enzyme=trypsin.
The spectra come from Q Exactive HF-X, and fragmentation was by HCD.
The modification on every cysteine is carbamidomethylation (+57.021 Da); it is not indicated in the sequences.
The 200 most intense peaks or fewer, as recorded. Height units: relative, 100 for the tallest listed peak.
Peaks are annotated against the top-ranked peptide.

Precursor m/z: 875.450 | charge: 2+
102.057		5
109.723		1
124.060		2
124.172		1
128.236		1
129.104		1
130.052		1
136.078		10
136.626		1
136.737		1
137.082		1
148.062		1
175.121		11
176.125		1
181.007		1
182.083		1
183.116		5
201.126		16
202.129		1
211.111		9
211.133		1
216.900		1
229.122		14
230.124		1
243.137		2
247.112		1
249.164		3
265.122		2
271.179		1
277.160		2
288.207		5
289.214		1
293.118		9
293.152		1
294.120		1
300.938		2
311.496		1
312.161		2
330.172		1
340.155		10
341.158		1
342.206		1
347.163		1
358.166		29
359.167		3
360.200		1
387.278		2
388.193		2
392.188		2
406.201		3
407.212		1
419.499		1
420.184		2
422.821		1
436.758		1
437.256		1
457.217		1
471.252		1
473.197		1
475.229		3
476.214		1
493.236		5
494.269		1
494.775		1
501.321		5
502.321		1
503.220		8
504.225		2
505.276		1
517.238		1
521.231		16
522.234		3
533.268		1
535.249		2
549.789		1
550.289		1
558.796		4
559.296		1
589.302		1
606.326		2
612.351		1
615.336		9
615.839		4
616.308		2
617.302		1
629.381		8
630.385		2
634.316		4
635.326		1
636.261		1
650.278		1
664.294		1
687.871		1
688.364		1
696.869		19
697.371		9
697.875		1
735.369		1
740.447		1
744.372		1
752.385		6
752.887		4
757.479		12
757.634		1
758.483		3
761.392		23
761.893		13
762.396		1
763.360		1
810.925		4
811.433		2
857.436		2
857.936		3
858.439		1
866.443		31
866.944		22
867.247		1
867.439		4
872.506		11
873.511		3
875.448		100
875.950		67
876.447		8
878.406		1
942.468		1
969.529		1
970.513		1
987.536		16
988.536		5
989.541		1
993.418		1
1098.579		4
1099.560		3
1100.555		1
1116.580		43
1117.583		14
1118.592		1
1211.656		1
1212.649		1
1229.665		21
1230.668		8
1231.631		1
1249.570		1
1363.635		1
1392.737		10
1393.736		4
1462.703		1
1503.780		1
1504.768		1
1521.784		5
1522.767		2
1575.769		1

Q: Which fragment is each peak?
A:
175.121,y1 +R
288.207,y2 +I
387.278,y3 +V
501.321,y4 +N
629.381,y5 +Q
757.479,y6 +K
872.506,y7 +D
436.758,y7++
987.536,y8 +D
494.269,y8++
1116.580,y9 +E
558.796,y9++
1229.665,y10 +I
615.336,y10++
1392.737,y11 +Y
696.869,y11++
1521.784,y12 +E
761.392,y12++
810.925,y13++ +V
229.122,b2 +EV
358.166,b3 +E
521.231,b4 +Y
634.316,b5 +I
763.360,b6 +E
993.418,b8 +DD
1249.570,b10 +KQ
1575.769,b13 +NVI
271.179,y2-NH3
612.351,y5-NH3
740.447,y6-NH3
969.529,y8-H2O
970.513,y8-NH3
1098.579,y9-H2O
1099.560,y9-NH3
549.789,y9-H2O++
1211.656,y10-H2O
1212.649,y10-NH3
606.326,y10-H2O++
752.385,y12-H2O++
211.111,b2-H2O
340.155,b3-H2O
503.220,b4-H2O
616.308,b5-H2O
102.057,a1
201.126,a2
330.172,a3
493.236,a4
735.369,a6
866.443,p-H2O++
875.448,p++
243.137,int IE
249.164,int YI-CO
265.122,int EY-CO
277.160,int YI
293.118,int EY
388.193,int EYI-H2O
392.188,int VEY
406.201,int EYI
473.197,int IEDD
505.276,int VEYI
535.249,int EYIE
136.078,immonium Y
137.082,immonium Y isotope
176.125,y1 isotope
202.129,a2 isotope
230.124,b2 isotope
289.214,y2 isotope
294.120,int EY isotope
341.158,b3-H2O isotope
359.167,b3 isotope
437.256,y7++ isotope
494.775,y8++ isotope
502.321,y4 isotope
504.225,b4-H2O isotope
522.234,b4 isotope
550.289,y9-H2O++ isotope
559.296,y9++ isotope
615.839,y10++ isotope
630.385,y5 isotope
697.371,y11++ isotope
697.875,y11++ 2nd isotope
752.887,y12-H2O++ isotope
758.483,y6 isotope
761.893,y12++ isotope
762.396,y12++ 2nd isotope
811.433,y13++ isotope
866.944,p-H2O++ isotope
867.439,p-H2O++ 2nd isotope
873.511,y7 isotope
875.950,p++ isotope
876.447,p++ 2nd isotope
988.536,y8 isotope
989.541,y8 2nd isotope
1100.555,y9-NH3 isotope
1117.583,y9 isotope
1118.592,y9 2nd isotope
1230.668,y10 isotope
1393.736,y11 isotope

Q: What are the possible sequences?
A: EVEYIEDDKQNVIR 0.99